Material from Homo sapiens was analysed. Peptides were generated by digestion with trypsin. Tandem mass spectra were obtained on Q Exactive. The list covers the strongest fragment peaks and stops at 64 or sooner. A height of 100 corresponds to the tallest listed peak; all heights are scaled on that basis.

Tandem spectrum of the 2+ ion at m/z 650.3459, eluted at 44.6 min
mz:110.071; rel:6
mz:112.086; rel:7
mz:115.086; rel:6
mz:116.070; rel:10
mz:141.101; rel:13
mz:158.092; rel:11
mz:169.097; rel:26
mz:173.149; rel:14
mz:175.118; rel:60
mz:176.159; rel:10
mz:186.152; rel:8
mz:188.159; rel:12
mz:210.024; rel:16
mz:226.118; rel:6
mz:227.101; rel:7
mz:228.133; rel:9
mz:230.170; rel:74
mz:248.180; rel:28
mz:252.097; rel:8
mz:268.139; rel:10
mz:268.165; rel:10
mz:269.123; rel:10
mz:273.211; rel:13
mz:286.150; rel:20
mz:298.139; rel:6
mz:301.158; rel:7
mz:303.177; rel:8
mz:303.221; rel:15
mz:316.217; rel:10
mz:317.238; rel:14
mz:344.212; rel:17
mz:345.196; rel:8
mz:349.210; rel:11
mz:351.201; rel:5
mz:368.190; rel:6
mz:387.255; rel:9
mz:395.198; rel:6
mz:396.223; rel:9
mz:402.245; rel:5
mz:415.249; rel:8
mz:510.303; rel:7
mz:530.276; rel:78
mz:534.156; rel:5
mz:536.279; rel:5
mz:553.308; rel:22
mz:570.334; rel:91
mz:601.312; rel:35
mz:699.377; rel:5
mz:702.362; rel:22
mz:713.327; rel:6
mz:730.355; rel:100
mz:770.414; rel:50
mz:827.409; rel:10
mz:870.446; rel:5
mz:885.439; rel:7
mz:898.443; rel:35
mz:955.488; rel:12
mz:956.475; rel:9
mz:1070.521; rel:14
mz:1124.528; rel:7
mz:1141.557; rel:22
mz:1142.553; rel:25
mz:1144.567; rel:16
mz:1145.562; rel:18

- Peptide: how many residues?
  10 residues long.

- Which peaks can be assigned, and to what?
  730.355 b5; 570.334 y5; 530.276 b3; 230.170 intact tag; 175.118 y1; 770.414 y7; 898.443 b7; 601.312 b4; 169.097 int. PA; 702.362 a5; 553.308 y5-NH3; 286.150 y2-NH3; 344.212 b1; 141.101 int. PA-CO; 158.092 y1-NH3; 827.409 b6; 316.217 a1; 268.165 int. PAV; 396.223 int. PAVQ; 387.255 a2; 956.475 y9; 228.133 int. VQ; 303.177 y2; 415.249 b2; 227.101 int. EP; 112.086 Imm-R-NH3; 885.439 y8; 298.139 int. AEP; 713.327 b5-NH3; 402.245 y3; 870.446 a7; 699.377 y6

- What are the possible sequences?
  (+229.16)-NAN(+0.98)AEPAVQR
Estimated probability: 99%
Next best: none